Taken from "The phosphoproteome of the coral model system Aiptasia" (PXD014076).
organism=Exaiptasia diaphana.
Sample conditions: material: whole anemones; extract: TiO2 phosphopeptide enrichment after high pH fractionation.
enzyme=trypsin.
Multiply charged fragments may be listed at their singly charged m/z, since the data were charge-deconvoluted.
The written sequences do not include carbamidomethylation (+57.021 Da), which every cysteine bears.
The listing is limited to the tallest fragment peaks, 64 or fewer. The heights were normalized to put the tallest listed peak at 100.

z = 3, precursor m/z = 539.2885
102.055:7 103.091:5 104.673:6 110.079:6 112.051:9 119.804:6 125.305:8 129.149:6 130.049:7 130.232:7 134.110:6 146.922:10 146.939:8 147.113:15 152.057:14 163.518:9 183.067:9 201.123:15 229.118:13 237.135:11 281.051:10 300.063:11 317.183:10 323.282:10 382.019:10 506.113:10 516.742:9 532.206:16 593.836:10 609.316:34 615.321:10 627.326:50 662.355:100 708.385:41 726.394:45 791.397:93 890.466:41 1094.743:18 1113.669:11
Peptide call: HVVFGSVVEGMDVIK
Est. probability: 90%
Close rivals: none
Modifications: none
Molecular formula: C73H118N18O21S
Calculated mass: 1614.8440 Da
Explained intensity: 65%
Bonds covered: 6 of 14
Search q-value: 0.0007
Protein match: Peptidyl-prolyl cis-trans isomerase (A4UIY6)
Residues the ladder does not order: H1-V2, V3-S6, G10-I14
Annotation: 662.355 = y6 | 791.397 = y7 | 627.326 = b6 | 726.394 = b7 | 890.466 = y8 | 708.385 = b7-H2O | 609.316 = b6-H2O | 147.113 = y1 | 201.123 = internal VE-CO | 229.118 = internal VE | 237.135 = b2 | 102.055 = Imm-E